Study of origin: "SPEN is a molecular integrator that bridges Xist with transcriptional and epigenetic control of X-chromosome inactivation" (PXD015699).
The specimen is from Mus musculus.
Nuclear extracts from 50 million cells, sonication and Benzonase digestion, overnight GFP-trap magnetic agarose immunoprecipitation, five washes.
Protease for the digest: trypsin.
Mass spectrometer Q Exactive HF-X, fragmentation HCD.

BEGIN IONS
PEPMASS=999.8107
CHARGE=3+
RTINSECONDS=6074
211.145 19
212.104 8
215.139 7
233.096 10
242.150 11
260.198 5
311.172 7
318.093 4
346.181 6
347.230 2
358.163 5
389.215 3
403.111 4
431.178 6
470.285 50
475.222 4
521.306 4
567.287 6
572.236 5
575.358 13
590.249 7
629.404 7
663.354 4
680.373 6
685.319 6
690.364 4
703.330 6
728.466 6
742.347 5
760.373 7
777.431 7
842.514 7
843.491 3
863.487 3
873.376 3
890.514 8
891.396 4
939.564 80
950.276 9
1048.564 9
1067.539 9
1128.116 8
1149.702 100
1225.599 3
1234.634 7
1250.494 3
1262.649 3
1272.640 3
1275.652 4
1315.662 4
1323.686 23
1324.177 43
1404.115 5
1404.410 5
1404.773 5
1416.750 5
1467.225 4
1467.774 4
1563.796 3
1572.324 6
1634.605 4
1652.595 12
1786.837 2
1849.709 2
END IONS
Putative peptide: TMLEDLGMDDEGDDDPVPLPNVNAAILK
ID confidence: very strong, 99%
Error: +3.6 ppm; Intensity explained: 61%; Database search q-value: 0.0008; Protein: S-phase kinase-associated protein 1 (Skp1, Q9WTX5); Protein's organism: Mus musculus; Order not shown by the fragments: T1-M2, G7-M8, D9-E11, G12-D15, P16-V17, P18-L19, N23-I26, L27-K28
Fragment annotation: [(1149.70, "y11"), (939.56, "y9"), (470.29, "y9 2+"), (211.15, "int(PL)"), (575.36, "y11 2+"), (1652.60, "b15"), (233.10, "b2"), (212.10, "int(PN)"), (629.40, "y6"), (590.25, "b5"), (842.51, "y8"), (311.17, "int(PNV)"), (703.33, "b6"), (728.47, "y7"), (346.18, "b3"), (567.29, "int(PNVNAA)"), (685.32, "b6-H2O"), (260.20, "y2"), (358.16, "int(LED)"), (572.24, "b5-H2O"), (742.35, "b7-H2O"), (891.40, "b8"), (403.11, "int(GDDD)"), (475.22, "b4"), (521.31, "int(PLPNV)"), (1250.49, "b11")]